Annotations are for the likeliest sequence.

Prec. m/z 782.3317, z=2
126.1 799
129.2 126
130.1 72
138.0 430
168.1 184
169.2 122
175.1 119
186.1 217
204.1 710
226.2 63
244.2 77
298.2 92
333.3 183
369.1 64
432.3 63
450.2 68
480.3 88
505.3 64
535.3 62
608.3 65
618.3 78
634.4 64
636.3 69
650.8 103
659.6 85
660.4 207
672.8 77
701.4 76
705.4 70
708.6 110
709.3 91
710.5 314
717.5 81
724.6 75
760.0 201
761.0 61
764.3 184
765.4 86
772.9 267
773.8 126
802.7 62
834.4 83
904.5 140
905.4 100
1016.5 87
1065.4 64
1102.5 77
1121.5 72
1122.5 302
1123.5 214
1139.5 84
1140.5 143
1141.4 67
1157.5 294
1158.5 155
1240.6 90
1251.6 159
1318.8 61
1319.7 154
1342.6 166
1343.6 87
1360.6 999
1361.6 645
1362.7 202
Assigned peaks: 175.1 is y1 +R | 505.3 is y4 +GC[Carbamidomethyl]L | 634.4 is y5 +E | 705.4 is y6 +A | 834.4 is y7 +E | 1065.4 is y9 +C[Carbamidomethyl]A | 1122.5 is y10 +G | 1251.6 is y11 +E | 710.5 is y13^2 +PA | 701.4 is y13-H2O^2 | 1123.5 is y10 isotope
Candidate peptides:
- GSPAEGC[Carbamidomethyl]AEAEGC[Carbamidomethyl]LR, probability 90%
Formula: C60H98N20O25S2; Calculated monoisotopic mass: 1562.6453 Da; Error: +2.2 ppm; Cleavages seen: 9 of 14; Order not shown by the fragments: G1-S2, P3-A4, C7-A8, G12-L14

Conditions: Organism: Homo sapiens. Recorded for this sample: material: cerebrospinal fluid. Digestion of the proteins employed trypsin. Fragment spectra were generated by HCD and measured on Orbitrap Fusion Lumos. Fragments were measured at unit resolution, so match them within 0.5 m/z.